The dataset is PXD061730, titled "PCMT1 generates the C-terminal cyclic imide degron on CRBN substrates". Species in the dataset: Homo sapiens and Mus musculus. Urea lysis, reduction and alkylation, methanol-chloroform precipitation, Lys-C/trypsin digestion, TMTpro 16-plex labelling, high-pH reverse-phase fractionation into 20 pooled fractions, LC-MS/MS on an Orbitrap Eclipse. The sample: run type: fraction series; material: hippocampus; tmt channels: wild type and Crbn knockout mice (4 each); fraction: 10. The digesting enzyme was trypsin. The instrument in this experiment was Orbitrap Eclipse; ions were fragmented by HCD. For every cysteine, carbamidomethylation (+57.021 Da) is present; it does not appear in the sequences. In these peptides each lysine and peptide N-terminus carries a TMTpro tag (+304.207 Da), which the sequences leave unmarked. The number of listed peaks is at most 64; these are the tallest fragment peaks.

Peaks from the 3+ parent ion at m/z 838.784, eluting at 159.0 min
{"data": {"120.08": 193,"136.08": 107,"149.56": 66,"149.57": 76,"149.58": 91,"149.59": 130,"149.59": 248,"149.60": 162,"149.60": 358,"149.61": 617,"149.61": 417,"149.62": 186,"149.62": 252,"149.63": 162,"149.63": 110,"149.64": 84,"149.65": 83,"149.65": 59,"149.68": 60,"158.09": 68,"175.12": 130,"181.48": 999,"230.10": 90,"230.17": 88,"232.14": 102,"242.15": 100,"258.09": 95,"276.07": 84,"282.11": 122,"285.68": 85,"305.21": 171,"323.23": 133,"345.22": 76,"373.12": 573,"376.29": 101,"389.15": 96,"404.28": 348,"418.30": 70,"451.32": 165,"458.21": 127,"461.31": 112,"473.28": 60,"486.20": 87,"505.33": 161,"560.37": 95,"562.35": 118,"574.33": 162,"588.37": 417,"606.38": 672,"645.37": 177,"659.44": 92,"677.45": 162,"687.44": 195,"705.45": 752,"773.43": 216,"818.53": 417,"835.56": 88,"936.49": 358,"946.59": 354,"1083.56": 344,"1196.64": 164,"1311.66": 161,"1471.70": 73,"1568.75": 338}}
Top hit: VTTVLQPCDLFYQATQLGR
Est. probability: 0.99
Theoretical neutral mass: 2513.3273 Da; Explained intensity: 58%; Cleavages seen: 18 of 18; Source protein: Intermembrane lipid transfer protein VPS13A (Vps13a, Q5H8C4); Residues: 1612-1630; Species: Mus musculus; Observed mass: 2513.330 Da; Residues the ladder does not order: none
Assigned peaks:
705.45: b4+
606.38: b3+
373.12: PCD internal
818.53: b5+
588.37: b3-H2O+
936.49: y8+
946.59: b6+
404.28: b1+
1083.56: y9+
1568.75: y13+
773.43: y7+
687.44: b4-H2O+
120.08: Imm-F
645.37: y6+
305.21: cleaved tag
1196.64: y10+
574.33: y5+
677.45: a4+
505.33: b2+
1311.66: y11+
175.12: y1+
136.08: Imm-Y
232.14: y2+
376.29: a1+
242.15: LQ internal
389.15: CDL internal
258.09: PC internal
230.10: PC-CO internal
486.20: PCDL internal
276.07: CD internal
345.22: y3+
1471.70: y12+
158.09: y1-NH3+
473.28: y4+